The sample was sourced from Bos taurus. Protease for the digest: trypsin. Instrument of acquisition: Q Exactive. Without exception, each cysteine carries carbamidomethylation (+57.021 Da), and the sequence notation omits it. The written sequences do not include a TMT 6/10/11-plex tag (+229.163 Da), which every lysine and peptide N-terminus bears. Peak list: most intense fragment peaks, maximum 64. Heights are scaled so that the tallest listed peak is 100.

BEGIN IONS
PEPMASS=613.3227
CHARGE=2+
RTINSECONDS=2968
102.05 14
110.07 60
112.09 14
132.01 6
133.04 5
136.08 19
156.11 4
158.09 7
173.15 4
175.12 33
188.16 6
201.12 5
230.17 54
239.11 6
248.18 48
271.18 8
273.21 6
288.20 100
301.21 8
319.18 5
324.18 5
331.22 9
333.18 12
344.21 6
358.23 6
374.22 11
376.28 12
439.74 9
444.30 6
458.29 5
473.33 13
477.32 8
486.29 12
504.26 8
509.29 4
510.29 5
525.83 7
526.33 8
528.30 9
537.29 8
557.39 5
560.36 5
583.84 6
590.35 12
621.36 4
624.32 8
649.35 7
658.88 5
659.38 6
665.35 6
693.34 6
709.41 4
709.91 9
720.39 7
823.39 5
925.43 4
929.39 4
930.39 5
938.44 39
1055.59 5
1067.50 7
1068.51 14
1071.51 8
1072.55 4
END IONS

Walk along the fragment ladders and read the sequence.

Given a precursor m/z of 613.3227 and a charge of 2+, the neutral mass equals 1224.631 Da.

y series from the C-terminal end, starting value H2O + H+ (19.018):
y1 175.12: +156.10 = R
y2 288.20: +113.08 = L/I
y? 925.43: +637.23 = a gap (residues unknown)
Gap from the last y ion to MH+: 300.21 = A with the terminal +229.16

b-ion ladder, read starting at the N-terminus, from a single proton (1.007):
b1 301.21: +300.20 = A with the terminal +229.16
b2 358.23: +57.02 = G
b3 486.29: +128.06 = Q
b4 649.35: +163.06 = Y
b? 938.44: +289.09 = a gap consistent with C(+57.02) + E
What is left from the last b ion to MH+ less water: 269.19 = a gap consistent with L/I + R

These singly charged ions give only part of the sequence: AGQY[gap 289.09]LR. Each L may be isoleucine.

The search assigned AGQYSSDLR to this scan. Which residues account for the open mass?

SSD accounts for the 289.09 gap (calc. 289.091).
Total: 1224.630 Da calculated, 1224.631 Da from the precursor.

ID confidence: near certain
Fragment matches: {"y1+": 175.12, "y2+": 288.20, "y8+": 925.43, "b1+": 301.21, "b2+": 358.23, "b3+": 486.29, "b4+": 649.35, "b7+": 938.44, "y1-NH3+": 158.09, "y2-NH3+": 271.18, "a1+": 273.21, "a3+": 458.29, "a4+": 621.36, "imm R-NH3": 112.09, "imm Y": 136.08, "tag ion": 230.17}
Probably mixed in: NPSHVNELCSPK (3+), giving y1+ 376.28, y2+ 473.33, b3+ 528.30, y3+ 560.36, b4+ 665.35, y4+ 720.39